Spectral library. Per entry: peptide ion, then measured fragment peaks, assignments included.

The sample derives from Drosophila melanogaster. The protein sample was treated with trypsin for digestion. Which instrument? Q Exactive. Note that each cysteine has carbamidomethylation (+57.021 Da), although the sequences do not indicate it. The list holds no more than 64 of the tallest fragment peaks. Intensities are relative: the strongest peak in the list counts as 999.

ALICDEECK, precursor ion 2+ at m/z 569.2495
110.071(52); 129.102(284) <y1-H2O+>; 130.086(35) <y1-NH3+>; 131.118(82); 135.322(39)
136.076(49); 142.169(33); 147.112(46) <y1+>; 157.133(835) <a2+>; 158.687(37)
169.135(50); 174.161(41); 175.119(105); 185.128(555) <b2+>; 187.297(38)
199.180(510) <internal LI-CO>; 215.138(79); 227.176(94) <internal LI>; 234.672(45); 235.285(45)
303.212(96); 307.144(350) <y2+>; 418.175(75) <y3-H2O+>; 421.146(77); 432.254(62)
436.189(104) <y3+>; 446.727(97); 460.105(58); 477.187(124) <y7++>; 477.689(202)
518.757(110); 534.147(69) <internal CDEE>; 547.213(66) <y4-H2O+>; 550.584(72); 565.229(100) <y4+>
680.258(570) <y5+>; 781.414(276); 822.255(117); 824.404(81); 840.284(999) <y6+>
910.464(879); 939.452(147); 953.370(620) <y7+>
Estimated confidence: 0.99

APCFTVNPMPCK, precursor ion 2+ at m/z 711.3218
100.760(35); 101.072(77); 110.072(101); 115.087(67); 120.081(204) <F immonium>
124.307(36); 126.370(39); 129.102(230) <y1-H2O+>; 130.086(51) <y1-NH3+>; 131.912(35)
133.043(109) <C(cam) immonium>; 136.076(65); 139.358(36); 141.102(206) <a2+>; 143.081(43)
146.851(49); 147.113(159) <y1+>; 169.097(156) <b2+>; 175.119(87); 193.931(45)
200.140(48); 212.103(48) <internal NP>; 229.119(53); 230.096(77) <internal PC-CO>; 257.159(51)
258.090(294) <internal PC>; 283.124(43); 307.144(53) <y2+>; 329.128(90) <b3+>; 333.784(64)
369.475(47); 404.196(999) <y3+>; 462.243(60); 467.368(46); 632.286(257) <y5+>
667.364(64); 676.303(48) <b6+>; 705.367(101); 746.333(212) <y6+>; 747.316(98)
790.360(84) <b7+>; 946.446(283) <y8+>; 1093.501(175) <y9+>; 1163.490(80); 1164.054(95)
1253.541(161) <y10+>; 1350.596(210) <y11+>
Estimated confidence: 0.99